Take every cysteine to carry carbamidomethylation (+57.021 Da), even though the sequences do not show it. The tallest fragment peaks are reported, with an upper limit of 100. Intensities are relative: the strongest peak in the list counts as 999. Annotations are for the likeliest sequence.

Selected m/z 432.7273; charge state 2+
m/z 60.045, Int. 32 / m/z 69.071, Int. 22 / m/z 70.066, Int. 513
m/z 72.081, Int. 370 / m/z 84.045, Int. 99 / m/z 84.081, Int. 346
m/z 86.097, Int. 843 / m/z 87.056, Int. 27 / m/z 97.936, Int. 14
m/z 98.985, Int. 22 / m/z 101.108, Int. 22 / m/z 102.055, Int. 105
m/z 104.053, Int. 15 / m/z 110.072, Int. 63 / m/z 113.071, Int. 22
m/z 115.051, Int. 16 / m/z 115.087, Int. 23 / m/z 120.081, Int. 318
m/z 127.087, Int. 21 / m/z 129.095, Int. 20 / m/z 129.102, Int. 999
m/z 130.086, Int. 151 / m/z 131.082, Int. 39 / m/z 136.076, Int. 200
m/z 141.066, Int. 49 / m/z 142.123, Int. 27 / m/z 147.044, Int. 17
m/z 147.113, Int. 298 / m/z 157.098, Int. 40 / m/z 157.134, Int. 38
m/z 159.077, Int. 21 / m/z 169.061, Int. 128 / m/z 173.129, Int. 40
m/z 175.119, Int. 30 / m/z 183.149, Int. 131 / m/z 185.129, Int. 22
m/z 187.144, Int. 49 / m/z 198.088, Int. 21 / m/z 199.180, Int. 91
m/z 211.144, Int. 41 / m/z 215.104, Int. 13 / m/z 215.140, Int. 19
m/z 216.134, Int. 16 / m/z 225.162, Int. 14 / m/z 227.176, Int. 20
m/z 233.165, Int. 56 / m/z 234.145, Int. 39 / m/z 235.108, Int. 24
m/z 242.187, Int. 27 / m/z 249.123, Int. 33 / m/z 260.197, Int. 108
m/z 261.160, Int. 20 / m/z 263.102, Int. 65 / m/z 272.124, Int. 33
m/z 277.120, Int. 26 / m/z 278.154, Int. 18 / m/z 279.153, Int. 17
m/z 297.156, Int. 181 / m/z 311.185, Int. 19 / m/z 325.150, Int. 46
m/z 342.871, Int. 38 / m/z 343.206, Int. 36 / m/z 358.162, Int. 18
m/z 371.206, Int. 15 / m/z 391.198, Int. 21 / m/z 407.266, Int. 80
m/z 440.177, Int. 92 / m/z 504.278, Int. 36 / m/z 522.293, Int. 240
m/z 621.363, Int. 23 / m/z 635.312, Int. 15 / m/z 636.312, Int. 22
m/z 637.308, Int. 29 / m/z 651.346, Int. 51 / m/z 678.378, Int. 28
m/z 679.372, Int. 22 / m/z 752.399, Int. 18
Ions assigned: 147.113: y1 +K, 260.197: y2 +L, 407.266: y3 +F, 522.293: y4 +D, 621.363: y5 +V, 311.185: y5++, 678.378: y6 +G, 129.102: y1-H2O, 130.086: y1-NH3, 242.187: y2-H2O, 504.278: y4-H2O, 169.061: b2-H2O, 325.150: b4-H2O, 440.177: b5-H2O, 102.055: a1, 159.077: a2, 87.056: internal GG-CO, 115.051: internal GG, 157.098: internal GV, 215.104: internal VD, 233.165: internal FL-CO, 235.108: internal DF-CO, 261.160: internal FL, 263.102: internal DF, 272.124: internal GVD, 72.081: imm V, 84.045: imm E-H2O, 84.081: imm K-NH3, 86.097: imm L/I, 101.108: imm K, 120.081: imm F
Best hit: EGGVDFLK 99%
PTMs: none; Elemental formula: C39H61N9O13; Bond coverage: 6 of 7; From protein: Multifunctional protein CAD (NEMVEDRAFT_v1g189113, A7SF31); Residues: 1940-1947; Species: Nematostella vectensis; Neutral mass: 863.440 Da

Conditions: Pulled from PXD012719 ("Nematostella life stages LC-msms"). Derived from Nematostella vectensis. The peptides come from proteins digested with trypsin. Instrument: Q Exactive, HCD.